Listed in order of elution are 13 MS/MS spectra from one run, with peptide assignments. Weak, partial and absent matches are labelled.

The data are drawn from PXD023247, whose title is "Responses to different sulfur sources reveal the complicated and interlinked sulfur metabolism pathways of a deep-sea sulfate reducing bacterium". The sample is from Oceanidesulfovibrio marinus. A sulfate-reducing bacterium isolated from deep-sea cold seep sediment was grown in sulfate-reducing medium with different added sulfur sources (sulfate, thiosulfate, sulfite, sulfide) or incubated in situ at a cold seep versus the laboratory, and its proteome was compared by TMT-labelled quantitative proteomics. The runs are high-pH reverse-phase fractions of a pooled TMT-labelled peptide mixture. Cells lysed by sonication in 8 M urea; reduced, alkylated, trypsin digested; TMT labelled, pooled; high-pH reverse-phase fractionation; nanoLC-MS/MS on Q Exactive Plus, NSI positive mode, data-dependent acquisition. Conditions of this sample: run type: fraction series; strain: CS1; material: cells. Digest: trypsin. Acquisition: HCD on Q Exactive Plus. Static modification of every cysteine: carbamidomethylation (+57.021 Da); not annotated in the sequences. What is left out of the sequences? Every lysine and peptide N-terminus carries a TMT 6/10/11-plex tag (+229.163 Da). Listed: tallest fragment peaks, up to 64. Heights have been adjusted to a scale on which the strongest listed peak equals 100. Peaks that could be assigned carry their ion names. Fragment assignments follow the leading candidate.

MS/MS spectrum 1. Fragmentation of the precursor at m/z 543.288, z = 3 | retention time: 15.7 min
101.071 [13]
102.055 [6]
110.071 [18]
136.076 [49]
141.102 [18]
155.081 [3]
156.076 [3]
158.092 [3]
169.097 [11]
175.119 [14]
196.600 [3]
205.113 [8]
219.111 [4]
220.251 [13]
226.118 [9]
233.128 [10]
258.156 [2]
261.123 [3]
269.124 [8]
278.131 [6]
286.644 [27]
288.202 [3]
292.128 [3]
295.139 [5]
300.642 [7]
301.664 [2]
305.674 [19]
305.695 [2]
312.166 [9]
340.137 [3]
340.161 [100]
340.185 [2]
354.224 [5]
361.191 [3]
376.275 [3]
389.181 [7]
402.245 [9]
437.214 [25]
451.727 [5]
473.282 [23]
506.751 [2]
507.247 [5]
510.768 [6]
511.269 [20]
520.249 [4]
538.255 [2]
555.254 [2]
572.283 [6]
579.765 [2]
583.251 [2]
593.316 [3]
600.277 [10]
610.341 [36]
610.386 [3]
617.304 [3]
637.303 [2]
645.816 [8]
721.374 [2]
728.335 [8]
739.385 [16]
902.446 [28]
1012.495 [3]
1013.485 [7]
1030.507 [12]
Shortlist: unknown
Precursor neutral mass: 1626.842 Da

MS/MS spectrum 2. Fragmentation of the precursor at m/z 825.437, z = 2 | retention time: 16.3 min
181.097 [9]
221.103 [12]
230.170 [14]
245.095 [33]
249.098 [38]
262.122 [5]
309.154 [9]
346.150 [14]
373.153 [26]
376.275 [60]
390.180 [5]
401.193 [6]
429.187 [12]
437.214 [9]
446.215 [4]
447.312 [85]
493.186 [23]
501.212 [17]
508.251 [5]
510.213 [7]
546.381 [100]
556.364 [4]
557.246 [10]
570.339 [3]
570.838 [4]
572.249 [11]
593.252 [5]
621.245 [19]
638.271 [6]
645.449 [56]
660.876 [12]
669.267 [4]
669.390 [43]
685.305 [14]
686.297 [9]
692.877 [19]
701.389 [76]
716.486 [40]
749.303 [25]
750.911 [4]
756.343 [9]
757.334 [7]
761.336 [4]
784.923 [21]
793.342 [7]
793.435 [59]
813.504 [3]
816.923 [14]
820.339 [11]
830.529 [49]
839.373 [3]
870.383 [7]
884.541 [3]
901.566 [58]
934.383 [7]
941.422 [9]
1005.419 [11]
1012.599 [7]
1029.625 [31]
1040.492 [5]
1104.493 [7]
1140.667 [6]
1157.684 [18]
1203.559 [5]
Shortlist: unassigned
Precursor neutral mass: 1648.859 Da

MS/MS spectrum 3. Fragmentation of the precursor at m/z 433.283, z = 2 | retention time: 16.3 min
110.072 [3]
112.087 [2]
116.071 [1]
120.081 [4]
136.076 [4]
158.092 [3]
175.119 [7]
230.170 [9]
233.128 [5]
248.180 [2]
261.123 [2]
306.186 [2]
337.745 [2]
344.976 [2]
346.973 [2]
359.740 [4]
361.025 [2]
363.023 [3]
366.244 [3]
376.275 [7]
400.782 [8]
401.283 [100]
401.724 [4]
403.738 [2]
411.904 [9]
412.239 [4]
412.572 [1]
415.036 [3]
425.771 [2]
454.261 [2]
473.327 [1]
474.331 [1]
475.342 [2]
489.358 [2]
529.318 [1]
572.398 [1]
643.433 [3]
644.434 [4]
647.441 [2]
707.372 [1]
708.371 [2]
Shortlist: unassigned
Precursor neutral mass: 864.551 Da

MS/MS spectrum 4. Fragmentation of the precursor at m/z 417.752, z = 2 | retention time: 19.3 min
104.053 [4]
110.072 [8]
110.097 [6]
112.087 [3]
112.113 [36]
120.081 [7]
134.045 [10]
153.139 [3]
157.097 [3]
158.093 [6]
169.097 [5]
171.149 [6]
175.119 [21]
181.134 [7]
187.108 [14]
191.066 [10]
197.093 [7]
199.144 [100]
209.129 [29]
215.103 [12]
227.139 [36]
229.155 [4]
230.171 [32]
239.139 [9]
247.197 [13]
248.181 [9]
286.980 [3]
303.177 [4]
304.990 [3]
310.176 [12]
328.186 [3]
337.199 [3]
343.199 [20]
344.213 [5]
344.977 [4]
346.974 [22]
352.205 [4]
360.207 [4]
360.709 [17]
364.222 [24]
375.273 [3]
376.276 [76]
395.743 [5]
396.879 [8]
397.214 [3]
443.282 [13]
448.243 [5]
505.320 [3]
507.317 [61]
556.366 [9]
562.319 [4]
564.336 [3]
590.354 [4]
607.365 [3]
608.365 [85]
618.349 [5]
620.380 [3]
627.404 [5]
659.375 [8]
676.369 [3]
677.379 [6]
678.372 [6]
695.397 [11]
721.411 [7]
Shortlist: no reliable match
Precursor neutral mass: 833.489 Da

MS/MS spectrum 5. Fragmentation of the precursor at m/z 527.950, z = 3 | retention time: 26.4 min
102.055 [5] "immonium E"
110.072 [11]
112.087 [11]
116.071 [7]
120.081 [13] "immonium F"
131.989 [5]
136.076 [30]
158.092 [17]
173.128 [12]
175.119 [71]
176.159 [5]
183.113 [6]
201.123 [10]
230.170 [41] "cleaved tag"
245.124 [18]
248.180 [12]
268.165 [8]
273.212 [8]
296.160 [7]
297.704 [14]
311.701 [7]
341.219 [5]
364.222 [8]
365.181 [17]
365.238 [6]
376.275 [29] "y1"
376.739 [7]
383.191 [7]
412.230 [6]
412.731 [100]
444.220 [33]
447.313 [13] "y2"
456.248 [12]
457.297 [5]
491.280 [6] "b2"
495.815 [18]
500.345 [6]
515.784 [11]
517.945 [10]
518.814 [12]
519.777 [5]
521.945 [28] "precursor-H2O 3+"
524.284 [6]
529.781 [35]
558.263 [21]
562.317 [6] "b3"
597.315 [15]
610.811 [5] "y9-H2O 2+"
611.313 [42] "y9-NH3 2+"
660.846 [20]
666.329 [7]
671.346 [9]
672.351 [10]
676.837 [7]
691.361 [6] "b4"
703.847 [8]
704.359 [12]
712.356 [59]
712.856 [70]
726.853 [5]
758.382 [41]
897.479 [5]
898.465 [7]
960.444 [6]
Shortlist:
1. NFAEQANMAK	25%
Precursor neutral mass: 1580.828 Da

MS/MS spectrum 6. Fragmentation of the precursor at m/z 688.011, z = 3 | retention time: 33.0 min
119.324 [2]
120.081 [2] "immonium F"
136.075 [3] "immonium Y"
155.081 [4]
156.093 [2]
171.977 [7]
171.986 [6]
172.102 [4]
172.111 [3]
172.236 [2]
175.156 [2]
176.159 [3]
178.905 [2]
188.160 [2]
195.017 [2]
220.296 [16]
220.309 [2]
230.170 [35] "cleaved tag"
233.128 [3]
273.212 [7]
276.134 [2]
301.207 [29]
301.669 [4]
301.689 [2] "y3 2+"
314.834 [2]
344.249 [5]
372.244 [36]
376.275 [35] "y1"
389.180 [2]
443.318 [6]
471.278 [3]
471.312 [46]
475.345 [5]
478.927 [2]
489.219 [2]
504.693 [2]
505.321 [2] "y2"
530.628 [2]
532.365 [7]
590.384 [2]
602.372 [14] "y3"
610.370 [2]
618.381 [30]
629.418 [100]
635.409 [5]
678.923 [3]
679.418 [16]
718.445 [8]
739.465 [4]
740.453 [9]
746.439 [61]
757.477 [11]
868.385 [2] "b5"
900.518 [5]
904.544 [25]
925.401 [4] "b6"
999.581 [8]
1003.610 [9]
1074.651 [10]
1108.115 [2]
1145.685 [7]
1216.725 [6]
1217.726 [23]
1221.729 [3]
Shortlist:
1. CSNNYGPYQFPEK	30%
Precursor neutral mass: 2061.011 Da
Probably co-isolated: AAVFQPGVK [z=2] - 372.244 is b2 | 471.312 is b3 | 475.345 is y2 | 532.365 is y3 | 618.381 is b4 | 629.418 is y4 | 746.439 is b5 | 757.477 is y5 | 900.518 is b7 | 904.544 is y6 | 999.581 is b8 | 1003.610 is y7 | 1074.651 is y8

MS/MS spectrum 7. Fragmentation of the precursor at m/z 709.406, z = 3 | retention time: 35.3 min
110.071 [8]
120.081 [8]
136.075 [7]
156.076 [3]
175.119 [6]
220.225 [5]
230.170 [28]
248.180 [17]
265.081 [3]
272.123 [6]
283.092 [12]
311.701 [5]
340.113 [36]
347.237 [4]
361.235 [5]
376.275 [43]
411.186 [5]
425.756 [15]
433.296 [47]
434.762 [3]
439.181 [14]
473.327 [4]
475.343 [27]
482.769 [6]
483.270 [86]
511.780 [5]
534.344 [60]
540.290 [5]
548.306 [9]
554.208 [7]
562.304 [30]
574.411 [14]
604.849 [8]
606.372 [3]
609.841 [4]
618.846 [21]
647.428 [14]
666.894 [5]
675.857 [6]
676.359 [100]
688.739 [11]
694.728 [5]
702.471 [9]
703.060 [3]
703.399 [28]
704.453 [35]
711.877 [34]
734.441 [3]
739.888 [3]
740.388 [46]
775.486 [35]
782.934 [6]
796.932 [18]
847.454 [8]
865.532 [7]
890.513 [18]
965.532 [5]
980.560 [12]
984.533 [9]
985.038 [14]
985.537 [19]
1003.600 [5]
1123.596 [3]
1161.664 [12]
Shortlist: no reliable match
Precursor neutral mass: 2125.196 Da

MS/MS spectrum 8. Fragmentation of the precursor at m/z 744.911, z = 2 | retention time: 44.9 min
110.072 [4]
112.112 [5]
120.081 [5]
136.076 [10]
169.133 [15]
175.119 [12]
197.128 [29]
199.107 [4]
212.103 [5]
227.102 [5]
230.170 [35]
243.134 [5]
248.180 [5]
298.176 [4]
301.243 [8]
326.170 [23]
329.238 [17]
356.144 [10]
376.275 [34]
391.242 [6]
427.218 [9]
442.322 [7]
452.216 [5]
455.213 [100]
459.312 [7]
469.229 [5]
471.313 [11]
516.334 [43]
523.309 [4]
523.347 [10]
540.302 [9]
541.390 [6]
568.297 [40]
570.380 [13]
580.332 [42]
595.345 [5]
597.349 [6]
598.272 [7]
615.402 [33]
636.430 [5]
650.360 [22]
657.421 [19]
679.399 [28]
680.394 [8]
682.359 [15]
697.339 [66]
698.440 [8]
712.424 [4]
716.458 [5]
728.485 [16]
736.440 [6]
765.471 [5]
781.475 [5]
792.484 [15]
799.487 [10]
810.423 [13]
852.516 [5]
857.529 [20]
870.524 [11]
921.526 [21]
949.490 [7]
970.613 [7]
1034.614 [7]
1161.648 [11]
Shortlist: unknown
Precursor neutral mass: 1487.807 Da

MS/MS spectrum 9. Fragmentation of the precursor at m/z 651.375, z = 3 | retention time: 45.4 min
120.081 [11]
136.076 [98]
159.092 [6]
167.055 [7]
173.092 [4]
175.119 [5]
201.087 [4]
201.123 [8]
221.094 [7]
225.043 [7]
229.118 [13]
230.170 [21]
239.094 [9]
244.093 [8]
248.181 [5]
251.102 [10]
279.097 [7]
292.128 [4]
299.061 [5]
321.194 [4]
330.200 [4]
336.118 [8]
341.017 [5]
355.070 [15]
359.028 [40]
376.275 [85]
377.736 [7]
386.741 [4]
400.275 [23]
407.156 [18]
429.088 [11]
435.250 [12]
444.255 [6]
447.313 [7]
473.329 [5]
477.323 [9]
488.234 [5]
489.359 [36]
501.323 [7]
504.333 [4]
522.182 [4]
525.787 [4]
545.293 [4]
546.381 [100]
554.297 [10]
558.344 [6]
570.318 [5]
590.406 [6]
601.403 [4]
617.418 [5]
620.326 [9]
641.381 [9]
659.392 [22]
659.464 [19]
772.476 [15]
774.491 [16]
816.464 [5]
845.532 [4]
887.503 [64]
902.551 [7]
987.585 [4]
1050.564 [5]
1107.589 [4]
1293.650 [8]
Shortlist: unassigned
Precursor neutral mass: 1951.103 Da

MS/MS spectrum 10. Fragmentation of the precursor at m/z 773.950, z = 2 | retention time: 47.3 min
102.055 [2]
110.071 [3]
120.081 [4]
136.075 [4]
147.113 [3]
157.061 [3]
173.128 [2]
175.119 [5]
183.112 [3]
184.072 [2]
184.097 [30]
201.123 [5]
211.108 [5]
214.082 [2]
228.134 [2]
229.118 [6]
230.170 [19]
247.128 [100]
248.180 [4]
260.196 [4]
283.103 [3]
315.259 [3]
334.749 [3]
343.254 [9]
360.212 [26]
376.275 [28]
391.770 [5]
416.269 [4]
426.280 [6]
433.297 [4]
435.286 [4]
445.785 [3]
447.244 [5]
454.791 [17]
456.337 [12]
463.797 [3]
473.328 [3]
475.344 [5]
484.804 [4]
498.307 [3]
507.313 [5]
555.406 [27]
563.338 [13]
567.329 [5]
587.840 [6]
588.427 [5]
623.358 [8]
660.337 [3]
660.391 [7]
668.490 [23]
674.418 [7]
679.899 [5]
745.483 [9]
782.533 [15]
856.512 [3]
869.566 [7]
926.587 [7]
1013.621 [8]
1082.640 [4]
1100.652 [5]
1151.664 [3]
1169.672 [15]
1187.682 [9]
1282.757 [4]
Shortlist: no confident match
Precursor neutral mass: 1545.885 Da

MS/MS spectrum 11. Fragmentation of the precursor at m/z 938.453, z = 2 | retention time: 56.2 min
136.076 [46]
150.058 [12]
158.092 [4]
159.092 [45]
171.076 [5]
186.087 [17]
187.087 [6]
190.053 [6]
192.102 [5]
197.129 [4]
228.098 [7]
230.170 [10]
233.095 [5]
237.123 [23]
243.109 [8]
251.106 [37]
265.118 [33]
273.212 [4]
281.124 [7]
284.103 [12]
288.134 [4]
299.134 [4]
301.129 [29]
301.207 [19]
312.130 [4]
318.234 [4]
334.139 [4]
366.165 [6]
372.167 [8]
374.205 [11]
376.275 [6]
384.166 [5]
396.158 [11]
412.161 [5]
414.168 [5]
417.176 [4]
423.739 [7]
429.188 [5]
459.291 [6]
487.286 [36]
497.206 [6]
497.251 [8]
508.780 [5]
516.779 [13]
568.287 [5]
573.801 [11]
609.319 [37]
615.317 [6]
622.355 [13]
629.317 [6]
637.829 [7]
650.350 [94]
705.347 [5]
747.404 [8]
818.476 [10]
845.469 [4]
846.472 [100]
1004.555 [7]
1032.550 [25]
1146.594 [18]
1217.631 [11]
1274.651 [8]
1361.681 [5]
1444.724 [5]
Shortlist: unassigned
Precursor neutral mass: 1874.891 Da

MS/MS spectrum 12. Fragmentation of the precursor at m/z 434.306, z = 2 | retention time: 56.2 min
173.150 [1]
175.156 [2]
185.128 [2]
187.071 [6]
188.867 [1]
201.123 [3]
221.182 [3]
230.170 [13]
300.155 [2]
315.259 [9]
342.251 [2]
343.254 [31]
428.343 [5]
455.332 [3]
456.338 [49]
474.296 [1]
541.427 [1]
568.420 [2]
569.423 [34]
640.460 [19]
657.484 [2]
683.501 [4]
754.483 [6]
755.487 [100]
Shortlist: no reliable match
Precursor neutral mass: 866.597 Da

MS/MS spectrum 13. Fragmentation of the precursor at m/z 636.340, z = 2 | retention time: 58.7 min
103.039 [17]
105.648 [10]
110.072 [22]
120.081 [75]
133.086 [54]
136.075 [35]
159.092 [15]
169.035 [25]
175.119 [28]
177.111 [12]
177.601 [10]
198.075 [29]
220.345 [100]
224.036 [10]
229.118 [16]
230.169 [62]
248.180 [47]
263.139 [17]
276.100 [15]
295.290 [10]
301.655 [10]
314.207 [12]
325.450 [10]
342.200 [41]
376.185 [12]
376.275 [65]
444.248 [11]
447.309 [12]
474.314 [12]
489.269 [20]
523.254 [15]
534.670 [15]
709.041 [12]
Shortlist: unidentified
Precursor neutral mass: 1270.665 Da